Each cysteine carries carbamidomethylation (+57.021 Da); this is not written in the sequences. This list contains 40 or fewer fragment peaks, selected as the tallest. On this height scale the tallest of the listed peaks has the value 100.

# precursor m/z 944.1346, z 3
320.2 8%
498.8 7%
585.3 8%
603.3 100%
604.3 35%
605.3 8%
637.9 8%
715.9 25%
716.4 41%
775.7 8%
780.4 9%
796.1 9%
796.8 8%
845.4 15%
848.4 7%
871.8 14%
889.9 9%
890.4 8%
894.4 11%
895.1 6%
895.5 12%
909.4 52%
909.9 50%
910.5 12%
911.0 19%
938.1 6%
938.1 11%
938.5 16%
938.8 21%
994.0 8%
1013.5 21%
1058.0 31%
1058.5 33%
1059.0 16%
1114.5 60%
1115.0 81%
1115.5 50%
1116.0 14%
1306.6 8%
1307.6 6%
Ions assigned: {"y3+": 320.2, "b9++": 498.8, "y6-H2O+": 585.3, "y6+": 603.3, "y6+ iso1": 604.3, "b11++": 637.9, "b13++": 715.9, "y7+": 716.4, "b21+++": 775.7, "b14++": 780.4, "y8+": 845.4, "b24+++": 871.8, "b16++": 909.4, "precursor-H2O+++": 938.5, "b18++": 994.0, "y10+": 1013.5, "b19++": 1058.5, "b20++": 1115.0, "b24++": 1306.6}
Interpretation: RDALAKLIDDYGVEEEPAELPEGTSL
Match confidence: high
Bonds covered: 11 of 25; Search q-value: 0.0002; Stretches of unproven order: R1-D9, D10-Y11, G12-V13, P17-A18, E22-G23, S25-L26

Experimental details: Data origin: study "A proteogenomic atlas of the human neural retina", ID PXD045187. Sample source (organism): Homo sapiens. Conditions of this sample: material: neural retina; clinical group: healthy (no visual impairment). Digestion of the proteins employed chymotrypsin. MS/MS acquired on timsTOF Pro 2. Fragment tolerance: 0.5 m/z.